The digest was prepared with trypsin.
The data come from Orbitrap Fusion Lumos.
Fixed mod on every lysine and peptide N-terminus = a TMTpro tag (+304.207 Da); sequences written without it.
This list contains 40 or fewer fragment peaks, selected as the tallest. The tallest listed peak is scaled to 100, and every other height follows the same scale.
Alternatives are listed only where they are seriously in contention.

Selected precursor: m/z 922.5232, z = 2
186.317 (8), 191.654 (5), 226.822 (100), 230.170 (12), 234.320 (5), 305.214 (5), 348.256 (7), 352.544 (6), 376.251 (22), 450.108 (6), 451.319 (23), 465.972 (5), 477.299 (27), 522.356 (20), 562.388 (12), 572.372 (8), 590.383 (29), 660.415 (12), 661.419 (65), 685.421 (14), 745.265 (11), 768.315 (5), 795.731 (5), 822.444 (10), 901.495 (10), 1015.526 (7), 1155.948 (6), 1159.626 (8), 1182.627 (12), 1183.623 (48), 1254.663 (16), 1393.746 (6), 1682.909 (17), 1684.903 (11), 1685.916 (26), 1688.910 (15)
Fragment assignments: y1 451.319 | y2 522.356 | y3 685.421 | y5 901.495 | y8 1183.623 | y9 1254.663 | b1 376.251 | b2 477.299 | b3 590.383 | b4 661.419 | b9 1159.626 | b3-H2O 572.372 | a1 348.256 | a3 562.388 | tag ion 305.214
Top candidate: ATIAPANSEYAK (0.99)
Modifications: only the fixed ones
Formula: C70[13C]14H136N16[15N]4O25
Calculated monoisotopic mass: 1843.0337 Da
Backbone bonds with an ion: 8 of 11
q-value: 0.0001
Precursor neutral mass: 1843.032 Da